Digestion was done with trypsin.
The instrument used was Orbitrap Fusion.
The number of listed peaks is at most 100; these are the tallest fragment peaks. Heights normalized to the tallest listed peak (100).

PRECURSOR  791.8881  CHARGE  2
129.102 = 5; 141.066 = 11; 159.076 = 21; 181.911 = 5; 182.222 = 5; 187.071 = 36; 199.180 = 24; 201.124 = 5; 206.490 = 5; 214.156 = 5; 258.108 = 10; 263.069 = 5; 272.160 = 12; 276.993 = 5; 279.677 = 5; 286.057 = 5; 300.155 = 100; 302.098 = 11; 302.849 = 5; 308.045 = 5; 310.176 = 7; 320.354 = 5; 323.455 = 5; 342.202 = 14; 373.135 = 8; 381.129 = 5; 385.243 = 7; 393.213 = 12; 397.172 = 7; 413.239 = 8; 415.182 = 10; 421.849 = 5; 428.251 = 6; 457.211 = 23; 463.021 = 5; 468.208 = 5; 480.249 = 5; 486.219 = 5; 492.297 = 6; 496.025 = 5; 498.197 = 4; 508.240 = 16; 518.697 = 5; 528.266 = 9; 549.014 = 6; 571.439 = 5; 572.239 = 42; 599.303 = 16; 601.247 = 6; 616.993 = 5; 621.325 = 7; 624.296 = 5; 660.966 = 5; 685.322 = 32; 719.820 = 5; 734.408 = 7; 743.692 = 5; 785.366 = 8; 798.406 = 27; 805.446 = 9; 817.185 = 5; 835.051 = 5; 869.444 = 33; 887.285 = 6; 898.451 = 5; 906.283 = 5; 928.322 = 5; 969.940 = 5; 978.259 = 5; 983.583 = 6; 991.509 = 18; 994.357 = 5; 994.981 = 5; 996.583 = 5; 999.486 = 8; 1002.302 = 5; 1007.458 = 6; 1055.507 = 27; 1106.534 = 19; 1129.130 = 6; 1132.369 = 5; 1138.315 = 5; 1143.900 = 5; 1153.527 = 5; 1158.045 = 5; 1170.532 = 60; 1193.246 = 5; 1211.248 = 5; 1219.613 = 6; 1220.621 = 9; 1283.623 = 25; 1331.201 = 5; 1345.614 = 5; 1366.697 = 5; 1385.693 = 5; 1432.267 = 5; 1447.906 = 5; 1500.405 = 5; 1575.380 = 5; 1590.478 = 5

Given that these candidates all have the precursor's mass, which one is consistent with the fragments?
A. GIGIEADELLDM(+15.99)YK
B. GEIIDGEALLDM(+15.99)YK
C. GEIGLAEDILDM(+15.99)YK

GEIIDGEALLDM(+15.99)YK, labeled B. Totals of matched b and y ions: 7 for A, 15 for B and 10 for C.

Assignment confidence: very strong, 99%
Fragment matches:
- 300.16: b3
- 1170.53: y10
- 572.24: y4
- 187.07: b2
- 869.44: y7
- 685.32: y5
- 1055.51: y9
- 798.41: y6
- 1283.62: y11
- 457.21: y3
- 159.08: a2
- 1106.53: y10-CH4SO
- 991.51: y9-CH4SO
- 508.24: y4-CH4SO
- 342.20: int IID
- 272.16: a3
- 393.21: y3-CH4SO
- 302.10: int DGE
- 258.11: int GEA
- 415.18: int IDGE
- 805.45: y7-CH4SO
- 528.27: b5
- 1220.62: y11-CH4SO isotope
- 373.14: int DGEA
- 413.24: b4
- 785.37: b8
- 310.18: y2
- 621.33: y5-CH4SO
- 385.24: a4
- 734.41: y6-CH4SO
- 1219.61: y11-CH4SO
- 263.07: int DM(+15.99)
- 129.10: y1-H2O
- 898.45: b9